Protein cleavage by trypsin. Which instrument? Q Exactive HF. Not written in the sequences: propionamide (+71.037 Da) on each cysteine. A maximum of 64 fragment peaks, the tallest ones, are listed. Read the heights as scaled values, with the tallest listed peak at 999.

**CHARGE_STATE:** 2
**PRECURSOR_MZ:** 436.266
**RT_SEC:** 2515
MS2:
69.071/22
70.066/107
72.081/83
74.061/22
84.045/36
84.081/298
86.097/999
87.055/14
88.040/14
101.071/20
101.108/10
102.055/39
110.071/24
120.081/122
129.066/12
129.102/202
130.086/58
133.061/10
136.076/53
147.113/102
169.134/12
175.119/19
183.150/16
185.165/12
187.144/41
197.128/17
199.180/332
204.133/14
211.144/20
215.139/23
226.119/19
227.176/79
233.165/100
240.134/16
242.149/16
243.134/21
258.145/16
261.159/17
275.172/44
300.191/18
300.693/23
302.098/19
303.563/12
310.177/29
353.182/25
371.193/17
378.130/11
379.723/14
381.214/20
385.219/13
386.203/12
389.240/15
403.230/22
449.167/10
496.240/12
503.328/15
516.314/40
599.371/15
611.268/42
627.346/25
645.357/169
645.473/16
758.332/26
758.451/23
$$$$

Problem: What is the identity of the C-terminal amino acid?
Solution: Lysine, written K.

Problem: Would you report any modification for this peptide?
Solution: Modifications to report: none.

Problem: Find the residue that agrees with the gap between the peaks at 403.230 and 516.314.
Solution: The match is leucine or isoleucine (L/I): gap 113.084, residue mass 113.084.

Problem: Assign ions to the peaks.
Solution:
147.113	y1
204.133	y2
275.172	y3
403.230	y4
516.314	y5
645.357	y6
379.723	y7^2
227.176	b2
129.102	y1-H2O
130.086	y1-NH3
258.145	y3-NH3
385.219	y4-H2O
386.203	y4-NH3
627.346	y6-H2O
199.180	a2
129.066	internal-AG
215.139	internal-IE-CO
242.149	internal-LQ
243.134	internal-IE
353.182	internal-ELQ-H2O
371.193	internal-ELQ
84.045	E-H2O immonium
84.081	K-NH3 immonium
86.097	L/I immonium
101.071	Q immonium
101.108	K immonium
102.055	E immonium

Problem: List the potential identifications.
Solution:
#1 LIELQAGK, probability 0.99

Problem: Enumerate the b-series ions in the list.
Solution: b2.

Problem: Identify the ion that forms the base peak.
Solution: m/z 86.097 is identified as L/I immonium, representing the immonium ion of leucine or isoleucine.